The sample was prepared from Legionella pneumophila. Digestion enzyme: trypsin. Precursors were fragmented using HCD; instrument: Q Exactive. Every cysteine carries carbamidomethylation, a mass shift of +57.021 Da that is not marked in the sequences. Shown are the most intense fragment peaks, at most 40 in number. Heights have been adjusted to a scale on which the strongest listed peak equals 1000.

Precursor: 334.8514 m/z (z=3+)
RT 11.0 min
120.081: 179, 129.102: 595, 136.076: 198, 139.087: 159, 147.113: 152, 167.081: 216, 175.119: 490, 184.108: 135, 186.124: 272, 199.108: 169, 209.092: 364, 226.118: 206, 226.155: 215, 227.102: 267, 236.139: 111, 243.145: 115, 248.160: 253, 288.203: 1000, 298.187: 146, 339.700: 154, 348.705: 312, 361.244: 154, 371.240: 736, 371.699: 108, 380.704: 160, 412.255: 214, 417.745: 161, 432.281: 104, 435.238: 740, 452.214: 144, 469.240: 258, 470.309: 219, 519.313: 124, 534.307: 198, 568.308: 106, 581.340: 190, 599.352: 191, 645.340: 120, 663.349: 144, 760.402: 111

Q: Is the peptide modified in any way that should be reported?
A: Yes, the peptide carries oxidation on M6.

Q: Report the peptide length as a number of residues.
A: Residues: 8.

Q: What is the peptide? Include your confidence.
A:
1. NKPEVM[Oxidation]LR - very high

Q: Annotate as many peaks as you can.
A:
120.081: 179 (none), 129.102: 595 (none), 136.076: 198 (none), 139.087: 159 (none), 147.113: 152 (none), 167.081: 216 (none), 175.119: 490 (y1), 184.108: 135 (none), 186.124: 272 (none), 199.108: 169 (none), 209.092: 364 (none), 226.118: 206 (b2-NH3), 226.155: 215 (none), 227.102: 267 (none), 236.139: 111 (none), 243.145: 115 (b2), 248.160: 253 (none), 288.203: 1000 (y2), 298.187: 146 (none), 339.700: 154 (none), 348.705: 312 (y6-CH4SO²⁺), 361.244: 154 (none), 371.240: 736 (y3-CH4SO), 371.699: 108 (y6-H2O²⁺), 380.704: 160 (y6²⁺), 412.255: 214 (none), 417.745: 161 (none), 432.281: 104 (none), 435.238: 740 (y3), 452.214: 144 (b4-NH3), 469.240: 258 (b4), 470.309: 219 (y4-CH4SO), 519.313: 124 (none), 534.307: 198 (y4), 568.308: 106 (b5), 581.340: 190 (none), 599.352: 191 (y5-CH4SO), 645.340: 120 (y5-H2O), 663.349: 144 (y5), 760.402: 111 (y6)

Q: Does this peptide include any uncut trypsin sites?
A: Missed sites: 0.